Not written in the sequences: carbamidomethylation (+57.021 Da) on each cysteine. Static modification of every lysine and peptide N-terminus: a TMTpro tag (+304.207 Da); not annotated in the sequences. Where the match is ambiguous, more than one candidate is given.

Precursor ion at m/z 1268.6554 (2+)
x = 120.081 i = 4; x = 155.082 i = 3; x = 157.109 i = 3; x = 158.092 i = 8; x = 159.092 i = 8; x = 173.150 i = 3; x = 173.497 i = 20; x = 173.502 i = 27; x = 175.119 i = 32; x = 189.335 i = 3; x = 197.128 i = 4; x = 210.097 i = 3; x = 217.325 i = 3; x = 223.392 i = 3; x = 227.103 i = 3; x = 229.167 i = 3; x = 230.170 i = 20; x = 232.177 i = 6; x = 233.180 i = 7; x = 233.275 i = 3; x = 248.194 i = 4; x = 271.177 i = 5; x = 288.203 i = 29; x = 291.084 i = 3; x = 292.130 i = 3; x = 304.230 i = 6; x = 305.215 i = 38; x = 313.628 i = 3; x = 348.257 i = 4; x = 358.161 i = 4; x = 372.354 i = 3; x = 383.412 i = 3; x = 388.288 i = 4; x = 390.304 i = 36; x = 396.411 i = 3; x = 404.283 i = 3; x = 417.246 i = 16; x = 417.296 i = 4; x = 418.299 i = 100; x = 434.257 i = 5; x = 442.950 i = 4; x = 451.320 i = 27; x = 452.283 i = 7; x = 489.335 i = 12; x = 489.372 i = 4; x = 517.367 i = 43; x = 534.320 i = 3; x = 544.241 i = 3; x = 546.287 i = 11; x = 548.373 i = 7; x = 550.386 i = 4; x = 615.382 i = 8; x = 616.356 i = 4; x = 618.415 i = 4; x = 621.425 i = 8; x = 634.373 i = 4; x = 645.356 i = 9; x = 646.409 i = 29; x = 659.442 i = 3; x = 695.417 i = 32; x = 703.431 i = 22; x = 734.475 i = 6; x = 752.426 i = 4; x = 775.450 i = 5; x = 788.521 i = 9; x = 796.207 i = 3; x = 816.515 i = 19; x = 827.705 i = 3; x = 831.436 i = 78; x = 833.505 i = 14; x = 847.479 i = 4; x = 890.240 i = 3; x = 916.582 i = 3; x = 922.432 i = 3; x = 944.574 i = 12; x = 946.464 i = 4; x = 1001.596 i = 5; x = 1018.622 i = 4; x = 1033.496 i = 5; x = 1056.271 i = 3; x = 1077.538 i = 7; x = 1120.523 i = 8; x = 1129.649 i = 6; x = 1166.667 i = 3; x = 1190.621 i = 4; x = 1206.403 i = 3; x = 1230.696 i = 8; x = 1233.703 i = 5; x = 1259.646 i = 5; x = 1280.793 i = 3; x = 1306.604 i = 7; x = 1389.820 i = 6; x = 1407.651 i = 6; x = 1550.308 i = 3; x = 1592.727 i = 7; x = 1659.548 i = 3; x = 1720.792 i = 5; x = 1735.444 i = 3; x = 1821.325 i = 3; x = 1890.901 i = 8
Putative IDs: {"LVEGLQGQTWSSDWVEELR": "firm"}
Mods: only the fixed ones; Chemical formula: C107[13C]7H175N27[15N]2O36; Intensity explained: 61%; Backbone bonds with an ion: 18 of 18; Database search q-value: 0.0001; Order not fixed by the main ion series: none
Identified fragments:
mz,ion
157.109,y1-H2O
158.092,y1-NH3
159.092,imm. W
175.119,y1
271.177,y2-NH3
288.203,y2
305.215,whole tag
358.161,int. VEE
390.304,a1
417.246,y3
418.299,b1
489.372,a2
517.367,b2
544.241,int. WVEE
546.287,y4
618.415,a3
645.356,y5
646.409,b3
703.431,b4
788.521,a5
816.515,b5
831.436,y6
916.582,a6
944.574,b6
946.464,y7
1001.596,b7
1033.496,y8
1120.523,y9
1129.649,b8
1230.696,b9
1259.646,prec-H2O++
1306.604,y10
1407.651,y11
1592.727,y13
1720.792,y14
1890.901,y16

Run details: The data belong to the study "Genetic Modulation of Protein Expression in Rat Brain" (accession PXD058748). The sample originates from Rattus norvegicus. Recorded for this sample: material: whole brain. Digestion: trypsin. Acquisition: HCD on Orbitrap Fusion.